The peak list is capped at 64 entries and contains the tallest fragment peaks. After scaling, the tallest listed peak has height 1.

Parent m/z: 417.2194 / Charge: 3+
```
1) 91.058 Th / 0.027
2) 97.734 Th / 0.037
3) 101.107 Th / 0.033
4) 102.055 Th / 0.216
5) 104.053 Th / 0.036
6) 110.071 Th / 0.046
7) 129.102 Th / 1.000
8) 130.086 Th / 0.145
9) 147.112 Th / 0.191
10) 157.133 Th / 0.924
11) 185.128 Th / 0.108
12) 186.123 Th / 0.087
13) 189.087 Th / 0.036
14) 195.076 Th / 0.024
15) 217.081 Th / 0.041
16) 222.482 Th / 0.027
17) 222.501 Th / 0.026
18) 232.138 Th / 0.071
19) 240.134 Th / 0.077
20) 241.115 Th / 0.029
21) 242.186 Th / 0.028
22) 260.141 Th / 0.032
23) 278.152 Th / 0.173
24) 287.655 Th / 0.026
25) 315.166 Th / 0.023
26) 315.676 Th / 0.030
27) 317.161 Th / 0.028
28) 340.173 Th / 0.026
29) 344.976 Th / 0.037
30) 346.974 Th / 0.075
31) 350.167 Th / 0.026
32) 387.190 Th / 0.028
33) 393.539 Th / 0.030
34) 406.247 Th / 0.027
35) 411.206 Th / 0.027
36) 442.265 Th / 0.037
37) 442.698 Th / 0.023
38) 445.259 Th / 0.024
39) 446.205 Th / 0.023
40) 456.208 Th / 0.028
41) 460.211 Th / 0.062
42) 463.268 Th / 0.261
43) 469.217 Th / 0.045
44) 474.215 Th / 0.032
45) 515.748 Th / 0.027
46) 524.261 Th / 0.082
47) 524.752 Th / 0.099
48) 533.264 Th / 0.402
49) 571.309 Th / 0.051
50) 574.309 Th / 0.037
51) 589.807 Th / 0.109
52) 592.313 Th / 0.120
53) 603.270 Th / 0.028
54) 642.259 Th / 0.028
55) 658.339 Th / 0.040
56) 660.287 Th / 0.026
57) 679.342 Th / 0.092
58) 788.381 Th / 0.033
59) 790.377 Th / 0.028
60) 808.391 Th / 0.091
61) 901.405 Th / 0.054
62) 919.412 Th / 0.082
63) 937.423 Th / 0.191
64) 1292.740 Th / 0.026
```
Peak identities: y(1) (147.112), y(2) (278.152), y(3) (406.247), y(4) (463.268), y(4)^2 (232.138), y(5) (592.313), y(6) (679.342), y(6)^2 (340.173), y(7) (808.391), y(8) (937.423), y(8)^2 (469.217), y(9)^2 (533.264), y(10)^2 (589.807), y(10)^3 (393.539), b(2) (185.128), b(4) (442.265), b(5) (571.309), b(6) (658.339), y(1)-18 (129.102), y(1)-17 (130.086), y(2)-18 (260.141), y(4)-18 (445.259), y(5)-18^2 (287.655), y(7)-18 (790.377), y(8)-18 (919.412), y(8)-18^2 (460.211), y(9)-18^2 (524.261), y(9)-17^2 (524.752), a(2) (157.133), int GK (186.123), int ES-28 (189.087), int ES (217.081), int IK (242.186), int EGK (315.166), int GKM (317.161), int EGKM (446.205), int KEES (474.215), imm K (101.107), imm E (102.055), imm M (104.053)
Proposed peptide: AIKEESEGKMK
P(correct): 99%
Modified residues: none
Theoretical neutral mass: 1248.6384 Da
Error: -1.6 ppm
Matched intensity: 86%
Cleavages seen: 10 of 10
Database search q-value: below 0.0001
Measured neutral mass: 1248.636 Da

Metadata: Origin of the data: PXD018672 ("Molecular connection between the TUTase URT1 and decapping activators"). The sample material stems from Arabidopsis thaliana. Enzyme used for proteolysis: trypsin.